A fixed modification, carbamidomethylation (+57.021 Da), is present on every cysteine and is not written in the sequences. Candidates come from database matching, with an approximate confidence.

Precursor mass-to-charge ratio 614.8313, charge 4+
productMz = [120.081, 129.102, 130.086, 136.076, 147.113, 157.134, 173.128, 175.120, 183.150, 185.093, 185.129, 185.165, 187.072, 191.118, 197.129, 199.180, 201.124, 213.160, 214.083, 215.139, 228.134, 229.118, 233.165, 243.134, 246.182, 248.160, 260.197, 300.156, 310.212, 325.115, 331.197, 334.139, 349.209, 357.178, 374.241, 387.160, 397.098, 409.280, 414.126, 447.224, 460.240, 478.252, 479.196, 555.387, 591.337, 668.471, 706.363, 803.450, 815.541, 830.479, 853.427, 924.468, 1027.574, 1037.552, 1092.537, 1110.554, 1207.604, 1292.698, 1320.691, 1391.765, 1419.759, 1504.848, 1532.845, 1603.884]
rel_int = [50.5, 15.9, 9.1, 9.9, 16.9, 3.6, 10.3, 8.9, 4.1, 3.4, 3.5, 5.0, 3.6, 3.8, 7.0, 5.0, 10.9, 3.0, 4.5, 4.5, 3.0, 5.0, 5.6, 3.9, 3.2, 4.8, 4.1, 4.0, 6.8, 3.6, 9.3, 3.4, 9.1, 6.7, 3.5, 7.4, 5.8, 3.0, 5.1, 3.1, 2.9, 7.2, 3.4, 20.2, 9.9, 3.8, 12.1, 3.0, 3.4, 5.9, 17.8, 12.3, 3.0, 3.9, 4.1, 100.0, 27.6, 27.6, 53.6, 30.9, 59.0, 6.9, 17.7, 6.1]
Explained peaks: 1110.554 is b9, 1419.759 is b12, 1320.691 is b11, 120.081 is imm. F, 1391.765 is a12, 1207.604 is b10, 1292.698 is a11, 853.427 is y7, 1532.845 is b13, 147.113 is y1, 129.102 is y1-H2O, 924.468 is y8, 706.363 is y6, 201.124 is internal DI-CO, 591.337 is y5, 331.197 is y3-H2O, 130.086 is y1-NH3, 349.209 is y3, 387.160 is b3, 478.252 is y4, 1504.848 is a13, 310.212 is internal PIV, 1603.884 is b14, 185.165 is internal IV-CO, 229.118 is internal DI, 248.160 is y2, 215.139 is internal IE-CO, 1092.537 is b9-H2O, 243.134 is internal IE, 1037.552 is y9, 157.134 is internal LA-CO, 185.129 is internal LA, 334.139 is internal AFD, 447.224 is internal LAFD, 213.160 is internal IV, 460.240 is y4-H2O
Possible sequences:
- RDDIIERPDPIVLAFDIETTK, 0.99
Mods: none; Calculated monoisotopic mass: 2455.2959 Da; Backbone bonds with an ion: 13 of 20; Observed mass: 2455.296 Da

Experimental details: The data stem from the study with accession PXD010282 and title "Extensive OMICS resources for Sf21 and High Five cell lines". The study covers Spodoptera frugiperda and Trichoplusia ni. Experimental condition: strain: Sf21; material: cells; extract: tryptic peptides, high pH reversed-phase prefractionated; method: MaxQuant Andromeda peak list, HCD FTMS. The peptides come from proteins digested with trypsin. Charge deconvolution was applied to those fragments whose charge was readable.